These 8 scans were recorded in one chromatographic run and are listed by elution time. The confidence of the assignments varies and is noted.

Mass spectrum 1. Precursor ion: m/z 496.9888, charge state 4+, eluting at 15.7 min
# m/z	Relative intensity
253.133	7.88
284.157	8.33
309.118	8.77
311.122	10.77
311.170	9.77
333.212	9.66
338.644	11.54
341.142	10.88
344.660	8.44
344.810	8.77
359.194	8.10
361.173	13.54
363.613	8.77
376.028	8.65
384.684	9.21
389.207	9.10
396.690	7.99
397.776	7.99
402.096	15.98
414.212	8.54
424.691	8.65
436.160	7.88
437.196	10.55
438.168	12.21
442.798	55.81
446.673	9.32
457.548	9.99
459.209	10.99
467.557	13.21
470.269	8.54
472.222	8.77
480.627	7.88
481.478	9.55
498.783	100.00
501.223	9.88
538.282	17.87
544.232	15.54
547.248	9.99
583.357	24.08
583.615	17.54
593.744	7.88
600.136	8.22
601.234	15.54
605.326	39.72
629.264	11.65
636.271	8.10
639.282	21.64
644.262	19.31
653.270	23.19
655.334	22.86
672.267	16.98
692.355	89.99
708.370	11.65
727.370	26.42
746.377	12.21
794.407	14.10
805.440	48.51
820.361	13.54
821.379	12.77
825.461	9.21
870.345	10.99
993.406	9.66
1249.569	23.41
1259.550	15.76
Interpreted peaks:
y3 +VSK 333.212
y4 +H 470.269
y5 +L 583.357
y11++ 538.282
y11+++ 359.194
y13++ +AY 655.334
b7++ 338.644
b14++ 653.270
b14-H2O++ 644.262
Call: THHAGGDAYHGGSGPLHVSK (0.85)

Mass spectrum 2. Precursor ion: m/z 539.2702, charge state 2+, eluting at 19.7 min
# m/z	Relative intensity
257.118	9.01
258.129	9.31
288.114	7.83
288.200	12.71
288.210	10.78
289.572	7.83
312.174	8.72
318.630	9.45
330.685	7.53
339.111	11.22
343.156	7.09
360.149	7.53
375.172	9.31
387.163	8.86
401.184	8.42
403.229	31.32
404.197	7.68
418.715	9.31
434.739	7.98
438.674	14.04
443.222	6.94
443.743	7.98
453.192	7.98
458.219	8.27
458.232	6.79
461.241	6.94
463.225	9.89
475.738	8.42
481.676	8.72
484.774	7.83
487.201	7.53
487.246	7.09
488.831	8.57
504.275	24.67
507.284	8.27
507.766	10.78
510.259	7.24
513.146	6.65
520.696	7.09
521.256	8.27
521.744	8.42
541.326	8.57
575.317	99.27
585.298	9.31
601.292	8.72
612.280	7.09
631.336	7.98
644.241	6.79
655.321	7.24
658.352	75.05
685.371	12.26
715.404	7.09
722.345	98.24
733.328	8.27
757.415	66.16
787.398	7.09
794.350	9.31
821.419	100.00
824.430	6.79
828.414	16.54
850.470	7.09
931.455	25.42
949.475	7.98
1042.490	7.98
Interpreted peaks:
y2 +LR 288.200
y3 +D 403.229
y4 +T 504.275
y5 +A 575.317
y6 +M[+15.9949] 722.345
y7 +V 821.419
y8 +Q 949.475
y4-NH3 487.246
y6-CH4SO 658.352
y7-CH4SO 757.415
y8-H2O 931.455
internal-QVM[+15.9949] 375.172
Call: GAQVM[+15.9949]ATDLR (0.99)

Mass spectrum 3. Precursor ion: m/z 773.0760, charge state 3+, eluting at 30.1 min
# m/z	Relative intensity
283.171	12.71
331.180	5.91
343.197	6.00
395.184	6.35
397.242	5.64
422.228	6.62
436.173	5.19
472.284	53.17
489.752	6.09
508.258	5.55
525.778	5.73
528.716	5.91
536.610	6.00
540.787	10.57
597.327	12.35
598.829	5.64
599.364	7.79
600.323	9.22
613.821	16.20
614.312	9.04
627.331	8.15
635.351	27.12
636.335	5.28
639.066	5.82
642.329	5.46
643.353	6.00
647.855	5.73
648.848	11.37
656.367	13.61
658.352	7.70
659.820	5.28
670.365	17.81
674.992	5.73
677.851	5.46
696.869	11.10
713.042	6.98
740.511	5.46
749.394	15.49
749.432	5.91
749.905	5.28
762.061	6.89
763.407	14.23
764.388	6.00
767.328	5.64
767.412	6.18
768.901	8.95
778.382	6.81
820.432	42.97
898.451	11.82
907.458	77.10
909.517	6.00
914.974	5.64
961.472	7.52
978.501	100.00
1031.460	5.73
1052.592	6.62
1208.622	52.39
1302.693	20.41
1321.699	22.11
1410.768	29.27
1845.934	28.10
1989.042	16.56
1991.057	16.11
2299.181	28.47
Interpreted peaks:
y4 472.284
y5 +Y 635.351
y6 +Q 763.407
y7 +G 820.432
y8 +S 907.458
y9 +A 978.501
y9++ 489.752
y19 1989.042
b13++ 613.821
b14++ +I 670.365
b15 +A 1410.768
b16++ +S 749.394
b19 +GQY 1845.934
y9-NH3 961.472
y12-H2O 1302.693
b13-H2O 1208.622
b14-H2O 1321.699
b15-H2O++ 696.869
b17-H2O++ 768.901
internal-QTI 343.197
Call: GASIN[+0.9840]GVKPTAQTIASGQYPLSR (0.80); or GASINGVKPTAQ[+0.9840]TIASGQYPLSR (0.10)
The fragments leave the site open.

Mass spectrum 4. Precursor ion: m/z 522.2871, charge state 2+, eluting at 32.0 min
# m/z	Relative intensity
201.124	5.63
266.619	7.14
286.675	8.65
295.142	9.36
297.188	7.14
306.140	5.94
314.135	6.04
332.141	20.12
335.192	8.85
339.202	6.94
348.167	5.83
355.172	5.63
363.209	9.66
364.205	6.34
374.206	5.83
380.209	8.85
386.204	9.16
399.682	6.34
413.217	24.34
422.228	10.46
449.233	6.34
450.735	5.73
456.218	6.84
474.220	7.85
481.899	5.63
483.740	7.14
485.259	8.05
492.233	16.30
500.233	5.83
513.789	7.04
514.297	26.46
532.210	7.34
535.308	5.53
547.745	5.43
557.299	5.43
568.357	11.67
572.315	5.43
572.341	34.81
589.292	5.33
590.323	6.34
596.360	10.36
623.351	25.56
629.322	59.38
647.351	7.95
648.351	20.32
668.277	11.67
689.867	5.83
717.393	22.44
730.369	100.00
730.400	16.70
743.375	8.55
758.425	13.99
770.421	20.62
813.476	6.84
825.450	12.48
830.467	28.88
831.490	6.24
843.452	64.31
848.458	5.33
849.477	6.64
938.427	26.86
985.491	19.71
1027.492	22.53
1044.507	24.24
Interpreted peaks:
y4 514.297
y5 +D 629.322
y6 +T 730.369
y7 +L 843.452
y7++ 422.228
b2 +SL 201.124
y7-H2O 825.450
Call: SLLTDEPLR (0.98)

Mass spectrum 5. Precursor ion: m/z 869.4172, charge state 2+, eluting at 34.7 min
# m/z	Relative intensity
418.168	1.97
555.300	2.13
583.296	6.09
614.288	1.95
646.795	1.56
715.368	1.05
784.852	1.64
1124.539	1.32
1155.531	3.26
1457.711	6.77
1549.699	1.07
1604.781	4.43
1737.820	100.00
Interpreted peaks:
y3 +HFD 418.168
y5 +PV 614.288
y10 1155.531
y11++ +H 646.795
b5 583.296
b10 1124.539
b13 +PVH 1457.711
b14 +F 1604.781
y13-H2O 1549.699
a5 555.300
precursor 1737.820
Call: AVQFHPVTDEPVHFD (0.90)

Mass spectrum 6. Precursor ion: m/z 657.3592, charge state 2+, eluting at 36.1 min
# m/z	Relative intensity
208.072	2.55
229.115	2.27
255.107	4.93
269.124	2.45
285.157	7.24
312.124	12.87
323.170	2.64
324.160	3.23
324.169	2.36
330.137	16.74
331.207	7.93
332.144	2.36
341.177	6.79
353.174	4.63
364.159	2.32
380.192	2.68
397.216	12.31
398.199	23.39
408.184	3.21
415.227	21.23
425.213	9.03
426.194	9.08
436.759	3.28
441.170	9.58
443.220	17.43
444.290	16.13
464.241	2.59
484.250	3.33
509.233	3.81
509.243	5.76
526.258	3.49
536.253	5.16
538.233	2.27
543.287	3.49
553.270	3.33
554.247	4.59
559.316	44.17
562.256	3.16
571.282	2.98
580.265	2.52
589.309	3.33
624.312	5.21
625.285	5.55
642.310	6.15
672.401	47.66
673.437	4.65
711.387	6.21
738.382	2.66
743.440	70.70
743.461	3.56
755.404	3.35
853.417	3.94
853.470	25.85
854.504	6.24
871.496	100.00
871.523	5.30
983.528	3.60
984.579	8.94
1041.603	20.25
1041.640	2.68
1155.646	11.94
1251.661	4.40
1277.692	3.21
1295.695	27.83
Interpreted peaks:
y3 +VGR 331.207
y4 +L 444.290
y5 +D 559.316
y6 +L 672.401
y7 +A 743.440
y8 +Q 871.496
y9 +I 984.579
y10 +G 1041.603
y11 +N 1155.646
b4 330.137
b5 +I 443.220
b6 +Q 571.282
b7 +A 642.310
b8 +L 755.404
b3-H2O 255.107
b4-H2O 312.124
b5-H2O 425.213
b5-NH3 426.194
b6-H2O 553.270
b6-NH3 554.247
b7-H2O 624.312
b7-NH3 625.285
b8-NH3 738.382
a5 415.227
a6 543.287
internal-LD 229.115
internal-NGI 285.157
Call: GTNGIQALDLVGR (0.75); or GTNGIQAIDLVGR (0.20)
I/L variants: identical fragment masses.

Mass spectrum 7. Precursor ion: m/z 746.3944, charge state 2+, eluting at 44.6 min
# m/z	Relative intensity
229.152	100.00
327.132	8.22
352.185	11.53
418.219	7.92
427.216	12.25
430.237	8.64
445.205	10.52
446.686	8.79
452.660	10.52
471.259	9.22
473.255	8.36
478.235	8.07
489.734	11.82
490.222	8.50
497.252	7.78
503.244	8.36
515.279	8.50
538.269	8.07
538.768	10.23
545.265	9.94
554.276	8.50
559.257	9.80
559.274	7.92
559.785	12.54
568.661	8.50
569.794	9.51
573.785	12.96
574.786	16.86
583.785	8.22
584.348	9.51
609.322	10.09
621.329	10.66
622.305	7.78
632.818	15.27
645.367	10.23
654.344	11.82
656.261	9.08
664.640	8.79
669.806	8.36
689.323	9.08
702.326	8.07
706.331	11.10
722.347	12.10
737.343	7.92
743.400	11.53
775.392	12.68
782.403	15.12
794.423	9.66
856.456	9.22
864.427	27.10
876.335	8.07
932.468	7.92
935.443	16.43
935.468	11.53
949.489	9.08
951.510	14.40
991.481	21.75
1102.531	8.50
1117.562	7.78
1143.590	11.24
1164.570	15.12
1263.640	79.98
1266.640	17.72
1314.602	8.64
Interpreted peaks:
y2 +PL 229.152
b6 722.347
b8 +AA 864.427
b9 +A 935.468
b12 +GTA 1164.570
b13 +V 1263.640
b7-H2O 775.392
b11-H2O++ 538.269
b12-H2O++ 573.785
b11-H2O++ isotope 538.768
Call: DKPYAFAAAGTAVPL (0.80)

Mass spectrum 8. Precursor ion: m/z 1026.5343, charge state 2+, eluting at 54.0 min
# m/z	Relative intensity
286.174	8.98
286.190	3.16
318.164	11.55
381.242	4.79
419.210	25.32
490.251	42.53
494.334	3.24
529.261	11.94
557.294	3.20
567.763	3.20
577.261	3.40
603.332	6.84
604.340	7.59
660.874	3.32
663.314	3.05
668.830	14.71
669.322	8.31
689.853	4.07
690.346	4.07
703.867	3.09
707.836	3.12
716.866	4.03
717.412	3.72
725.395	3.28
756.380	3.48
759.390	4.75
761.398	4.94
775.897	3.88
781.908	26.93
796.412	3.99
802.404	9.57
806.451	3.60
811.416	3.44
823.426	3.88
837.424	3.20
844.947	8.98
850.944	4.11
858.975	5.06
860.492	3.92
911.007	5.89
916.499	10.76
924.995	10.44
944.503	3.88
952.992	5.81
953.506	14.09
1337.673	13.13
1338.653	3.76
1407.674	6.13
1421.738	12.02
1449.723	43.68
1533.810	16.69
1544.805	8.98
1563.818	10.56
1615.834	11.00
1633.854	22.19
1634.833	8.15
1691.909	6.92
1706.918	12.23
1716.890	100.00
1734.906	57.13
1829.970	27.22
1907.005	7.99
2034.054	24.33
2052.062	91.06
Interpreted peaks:
y3 +IGE 318.164
y4 +T 419.210
y5 +A 490.251
y6 +I 603.332
b6 529.261
b8 +VQ 756.380
b13++ 668.830
b14 +L 1449.723
b15++ +I 781.908
b16 +A 1633.854
b17 +T 1734.906
b19++ +IG 952.992
y13-H2O++ 703.867
b14-NH3++ 716.866
b15-H2O 1544.805
b16-H2O 1615.834
b17-H2O 1716.890
b18-H2O 1829.970
b19-NH3++ 944.503
a14 1421.738
precursor 2052.062
internal-IAT 286.174
Call: LAGGETVQDHLTNLIATIGE (0.90)

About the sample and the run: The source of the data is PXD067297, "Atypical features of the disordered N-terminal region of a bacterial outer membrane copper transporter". Organism of origin: Caulobacter vibrioides NA1000. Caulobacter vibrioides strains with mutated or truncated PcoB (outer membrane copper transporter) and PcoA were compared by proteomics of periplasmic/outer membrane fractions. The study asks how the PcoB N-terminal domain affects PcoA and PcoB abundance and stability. The sample: strain: NA1000; medium: PYE. Proteins were subjected to digestion with trypsin. The mass spectrometer used for acquisition was timsTOF Pro.